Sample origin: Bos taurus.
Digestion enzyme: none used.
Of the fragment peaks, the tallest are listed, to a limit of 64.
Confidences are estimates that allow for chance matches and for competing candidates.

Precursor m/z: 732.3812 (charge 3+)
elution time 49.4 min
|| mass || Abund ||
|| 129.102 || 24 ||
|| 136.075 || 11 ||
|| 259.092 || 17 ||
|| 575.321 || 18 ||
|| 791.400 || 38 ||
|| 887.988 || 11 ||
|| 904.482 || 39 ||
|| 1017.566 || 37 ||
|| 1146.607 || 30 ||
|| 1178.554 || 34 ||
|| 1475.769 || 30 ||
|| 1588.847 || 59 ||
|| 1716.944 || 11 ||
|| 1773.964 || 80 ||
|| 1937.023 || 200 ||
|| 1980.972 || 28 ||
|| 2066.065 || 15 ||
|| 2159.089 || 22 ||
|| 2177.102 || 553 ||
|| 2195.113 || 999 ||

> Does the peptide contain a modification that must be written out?
No, none.

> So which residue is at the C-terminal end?
It is lysine (K).

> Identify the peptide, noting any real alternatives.
  EEYGKIDTIEIITDRQSGK: very strong

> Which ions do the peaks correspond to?
ion	m/z
y1-H2O	129.102
Imm-Y	136.075
b2	259.092
y5	575.321
y7	791.400
y8	904.482
y9	1017.566
y10	1146.607
b10	1178.554
y13	1475.769
y14	1588.847
y15	1716.944
y16	1773.964
y17	1937.023
y18	2066.065
precursor	2195.113

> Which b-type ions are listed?
b2 and b10.

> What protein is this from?
Heterogeneous nuclear ribonucleoproteins A2/B1 (HNRNPA2B1, Q2HJ60), residues 121 to 139; number of other genes with the same peptide: 1.